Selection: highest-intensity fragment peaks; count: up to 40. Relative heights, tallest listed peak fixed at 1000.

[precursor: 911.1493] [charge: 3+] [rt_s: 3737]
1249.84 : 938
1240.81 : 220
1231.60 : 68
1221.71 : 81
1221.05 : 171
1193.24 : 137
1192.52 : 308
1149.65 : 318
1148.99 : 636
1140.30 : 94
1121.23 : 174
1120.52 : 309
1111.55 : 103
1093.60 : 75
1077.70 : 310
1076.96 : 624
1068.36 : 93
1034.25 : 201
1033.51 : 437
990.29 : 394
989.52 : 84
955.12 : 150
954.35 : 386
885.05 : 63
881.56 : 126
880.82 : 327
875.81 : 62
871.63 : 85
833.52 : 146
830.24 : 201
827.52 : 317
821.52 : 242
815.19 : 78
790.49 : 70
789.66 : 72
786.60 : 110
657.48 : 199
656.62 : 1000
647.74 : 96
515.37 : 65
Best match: AYGGSGSSSAFTSFLPPRPLVHPLTGK
Confidence: 0.99
Chemical formula: C125H191N33O36
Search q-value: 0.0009
Annotation: [(515.37, "y(5)"), (656.62, "y(12)^2"), (786.60, "y(14)^2"), (830.24, "y(15)^2"), (880.82, "y(16)^2"), (954.35, "y(17)^2"), (989.52, "y(18)^2"), (1033.51, "y(19)^2"), (1076.96, "y(20)^2"), (1120.52, "y(21)^2"), (1148.99, "y(22)^2"), (1192.52, "y(23)^2"), (1221.05, "y(24)^2"), (833.52, "y(25)^3"), (871.63, "y(16)-18^2")]

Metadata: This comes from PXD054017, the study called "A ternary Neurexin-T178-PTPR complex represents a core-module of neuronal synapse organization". The study covers Mus musculus and Rattus norvegicus. Conditions of this sample: material: brain membrane fraction; treatment: affinity purification with anti-CAC1E; method: Orbitrap Elite, CID top10. Digestion enzyme: trypsin. Fragmentation was done with CID. Fragments were measured at unit resolution, so match them within 0.5 m/z.